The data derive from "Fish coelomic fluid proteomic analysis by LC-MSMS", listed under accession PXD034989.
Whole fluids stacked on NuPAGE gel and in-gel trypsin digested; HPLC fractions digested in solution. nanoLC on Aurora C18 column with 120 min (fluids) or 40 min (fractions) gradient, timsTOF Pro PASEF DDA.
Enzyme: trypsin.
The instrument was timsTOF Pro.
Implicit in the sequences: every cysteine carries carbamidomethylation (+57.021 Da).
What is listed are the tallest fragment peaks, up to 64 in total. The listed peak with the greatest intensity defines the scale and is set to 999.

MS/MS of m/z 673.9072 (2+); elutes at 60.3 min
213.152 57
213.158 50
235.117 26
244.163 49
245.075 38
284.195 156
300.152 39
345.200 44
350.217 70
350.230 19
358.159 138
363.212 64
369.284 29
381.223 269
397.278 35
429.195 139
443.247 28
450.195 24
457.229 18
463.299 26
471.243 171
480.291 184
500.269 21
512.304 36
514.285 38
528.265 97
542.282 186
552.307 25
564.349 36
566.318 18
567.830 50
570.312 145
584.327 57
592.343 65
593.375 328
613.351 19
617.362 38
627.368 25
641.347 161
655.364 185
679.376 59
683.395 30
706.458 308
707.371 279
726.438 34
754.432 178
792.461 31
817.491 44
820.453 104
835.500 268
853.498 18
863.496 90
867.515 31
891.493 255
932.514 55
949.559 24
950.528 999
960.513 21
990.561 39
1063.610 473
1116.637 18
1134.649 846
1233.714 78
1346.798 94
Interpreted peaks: y2 +PK = 244.16, y3 +H = 381.22, y4 +V = 480.29, y5 +I = 593.38, y6 +I = 706.46, y7 +E = 835.50, y8 +D = 950.53, y9 +I = 1063.61, y10 +A = 1134.65, y10 2+ = 567.83, y11 +V = 1233.71, y11 2+ = 617.36, b2 +IV = 213.16, b3 +A = 284.20, b4 +I = 397.28, b5 +D = 512.30, b6 +E = 641.35, b7 +I = 754.43, b8 +I = 867.52, y3-H2O = 363.21, y7-H2O = 817.49, y8-H2O = 932.51, y10-H2O = 1116.64, a4 = 369.28, a6 = 613.35, a7 = 726.44, p = 1346.80, internal HP = 235.12, internal DE = 245.08, internal AID = 300.15, internal IVH = 350.22, internal IDE = 358.16, internal AIDE = 429.20, internal IIVH = 463.30, internal IDEI = 471.24
Ranked matches:
1. IVAIDEIIVHPK 99%
Modifications: none
Elemental formula: C63H107N15O17
Error: +2.2 ppm
Intensity explained: 73%
Bond coverage: 10 of 11
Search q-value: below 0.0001
Precursor neutral mass: 1345.800 Da
Order not fixed by the main ion series: P11-K12